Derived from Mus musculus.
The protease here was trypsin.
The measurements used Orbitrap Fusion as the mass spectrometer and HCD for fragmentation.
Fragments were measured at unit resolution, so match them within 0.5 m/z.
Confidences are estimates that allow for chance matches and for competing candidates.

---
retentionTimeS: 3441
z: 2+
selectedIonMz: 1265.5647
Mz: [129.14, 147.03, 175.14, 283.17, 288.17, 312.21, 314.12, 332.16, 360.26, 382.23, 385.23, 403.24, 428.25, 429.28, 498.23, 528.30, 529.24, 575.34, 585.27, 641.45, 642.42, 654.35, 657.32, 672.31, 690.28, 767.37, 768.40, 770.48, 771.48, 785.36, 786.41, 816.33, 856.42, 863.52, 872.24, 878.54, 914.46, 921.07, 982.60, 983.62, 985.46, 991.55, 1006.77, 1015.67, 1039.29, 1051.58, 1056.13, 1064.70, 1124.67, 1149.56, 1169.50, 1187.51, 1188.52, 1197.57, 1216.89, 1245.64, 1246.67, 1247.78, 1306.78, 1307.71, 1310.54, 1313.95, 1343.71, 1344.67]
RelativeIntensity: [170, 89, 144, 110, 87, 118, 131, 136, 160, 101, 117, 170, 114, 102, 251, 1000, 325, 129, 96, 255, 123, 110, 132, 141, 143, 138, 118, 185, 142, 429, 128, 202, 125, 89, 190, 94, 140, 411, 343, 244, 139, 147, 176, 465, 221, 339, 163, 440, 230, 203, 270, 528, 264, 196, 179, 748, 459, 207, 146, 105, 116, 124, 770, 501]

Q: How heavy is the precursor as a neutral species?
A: Result 2529.115 Da; calc: (m/z − 1.00728) × 2.

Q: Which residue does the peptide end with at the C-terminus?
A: K, lysine.

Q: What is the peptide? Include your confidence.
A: TTEAPCSPGSQQPPS(+79.97)PDELPANVK, probability 95%

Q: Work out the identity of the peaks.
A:
y5: 528.30
y12: 1343.71
y12-H3PO4: 1245.64
b12: 1187.51
y12 isotope: 1344.67
y20-H3PO4^2: 1015.67
y20^2: 1064.70
y17^2: 921.07
y9: 982.60
y10-H3PO4: 1051.58
y5 isotope: 529.24
b12-H2O: 1169.50
b12 isotope: 1188.52
y6: 641.45
y9 isotope: 983.62
y10: 1149.56
a9: 816.33
y7: 770.48
parent-H3PO4^2: 1216.89
y1-H2O: 129.14
b4: 403.24
y3: 360.26
a2: 175.14
b7: 690.28
b7-H2O: 672.31
b3: 332.16
b3-H2O: 314.12
a6: 575.34
y6 isotope: 642.42
b4-H2O: 385.23
b6-H2O: 585.27
y1: 147.03